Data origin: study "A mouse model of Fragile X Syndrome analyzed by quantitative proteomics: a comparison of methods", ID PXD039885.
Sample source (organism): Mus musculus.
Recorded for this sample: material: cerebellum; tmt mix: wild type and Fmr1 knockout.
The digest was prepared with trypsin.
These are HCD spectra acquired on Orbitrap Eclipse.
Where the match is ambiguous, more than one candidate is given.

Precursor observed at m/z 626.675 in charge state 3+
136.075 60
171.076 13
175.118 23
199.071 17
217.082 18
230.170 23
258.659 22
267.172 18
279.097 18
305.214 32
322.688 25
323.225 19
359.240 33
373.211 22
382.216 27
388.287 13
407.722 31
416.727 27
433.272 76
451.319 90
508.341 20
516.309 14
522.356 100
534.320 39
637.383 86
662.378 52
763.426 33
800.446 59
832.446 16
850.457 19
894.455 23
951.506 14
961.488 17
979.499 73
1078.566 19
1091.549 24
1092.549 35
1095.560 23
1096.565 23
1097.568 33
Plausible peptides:
1. [TMTpro]-QTQTSEVYDAK[TMTpro]: 99%
Formula: C69[13C]14H134N16[15N]4O28 | Calculated mass: 1877.0028 Da | Share of listed intensity explained: 67% | Protein match: Pericentriolar material 1 protein (Pcm1, Q9R0L6) | Residues: 1749-1759 | Organism: Mus musculus | Order not shown by the fragments: none
Labelled peaks: 522.356 = y2+ | 451.319 = y1+ | 637.383 = y3+ | 433.272 = b1+ | 979.499 = b6+ | 136.075 = imm. Y | 800.446 = y4+ | 662.378 = b3+ | 534.320 = b2+ | 763.426 = b4+ | 1097.568 = y7-H2O+ | 305.214 = tag ion | 850.457 = b5+ | 1078.566 = b7+ | 217.082 = int SE | 279.097 = int YD | 961.488 = b6-H2O+ | 199.071 = int SE-H2O | 832.446 = b5-H2O+ | 951.506 = a6+ | 516.309 = b2-H2O+